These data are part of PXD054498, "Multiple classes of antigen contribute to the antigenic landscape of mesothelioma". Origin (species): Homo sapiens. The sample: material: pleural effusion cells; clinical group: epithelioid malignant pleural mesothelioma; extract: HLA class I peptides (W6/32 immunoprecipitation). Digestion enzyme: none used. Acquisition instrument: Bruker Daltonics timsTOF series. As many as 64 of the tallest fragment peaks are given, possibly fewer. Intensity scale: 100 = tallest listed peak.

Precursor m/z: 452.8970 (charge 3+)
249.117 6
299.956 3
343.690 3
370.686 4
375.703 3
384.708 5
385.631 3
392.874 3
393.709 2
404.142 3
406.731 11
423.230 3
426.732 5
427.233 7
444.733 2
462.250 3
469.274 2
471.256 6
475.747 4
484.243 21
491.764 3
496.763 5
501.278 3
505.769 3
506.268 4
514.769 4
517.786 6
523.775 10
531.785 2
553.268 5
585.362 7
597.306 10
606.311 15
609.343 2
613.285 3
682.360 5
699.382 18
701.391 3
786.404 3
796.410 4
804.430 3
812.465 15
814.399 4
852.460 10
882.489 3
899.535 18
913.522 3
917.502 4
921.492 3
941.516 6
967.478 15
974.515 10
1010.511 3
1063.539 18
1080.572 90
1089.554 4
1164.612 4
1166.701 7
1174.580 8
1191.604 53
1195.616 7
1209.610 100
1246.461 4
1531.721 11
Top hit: FEIDGRKNKSY
Match confidence: 90%
Alternatives: none
Calculated mass: 1355.6834 Da
Explained intensity: 52%
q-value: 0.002
Taxon: Homo sapiens
Measured neutral mass: 1355.669 Da
Marked peaks:
1209.610  y(10)
1080.572  y(9)
1191.604  y(10)-H2O
484.243  y(8)++
1063.539  y(9)-NH3
967.478  y(8)
852.460  y(7)
249.117  a(2)
426.732  y(7)++
531.785  y(9)-H2O++